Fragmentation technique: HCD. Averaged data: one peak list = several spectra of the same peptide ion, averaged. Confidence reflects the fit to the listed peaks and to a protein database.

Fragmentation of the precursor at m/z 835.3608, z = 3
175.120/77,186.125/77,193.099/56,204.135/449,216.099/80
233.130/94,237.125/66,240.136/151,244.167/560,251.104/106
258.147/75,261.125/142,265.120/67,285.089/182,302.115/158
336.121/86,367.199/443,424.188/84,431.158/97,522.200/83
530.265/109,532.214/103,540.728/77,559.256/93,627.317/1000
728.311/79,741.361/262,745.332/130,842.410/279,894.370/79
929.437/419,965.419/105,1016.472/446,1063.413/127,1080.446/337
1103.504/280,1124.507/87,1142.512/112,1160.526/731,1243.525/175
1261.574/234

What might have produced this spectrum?
WDEKWGYDYTGSSSTNPYYGK [confident]

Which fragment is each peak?
y5: 627.317
y11: 1160.526
y2: 204.135
y9: 1016.472
y3: 367.199
y8: 929.437
b8: 1080.446
y10: 1103.504
y7: 842.410
y6: 741.361
y12: 1261.574
b2: 302.115
int(EK-H2O): 240.136
int(PY): 261.125
b5: 745.332
b8-NH3: 1063.413
y11-H2O: 1142.512
y4: 530.265
b7: 965.419
b8-NH3++: 532.214
b3: 431.158
int(PY-CO): 233.130
b4: 559.256
int(GYD): 336.121
int(PYY): 424.188
int(WGYD): 522.200
int(TN): 216.099
b5-NH3: 728.311
y2-H2O: 186.125
b8++: 540.728
int(EK): 258.147
int(YT): 265.120
int(YT-CO): 237.125

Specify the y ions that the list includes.
y2, y3, y4, y5, y6, y7, y8, y9, y10, y11 and y12.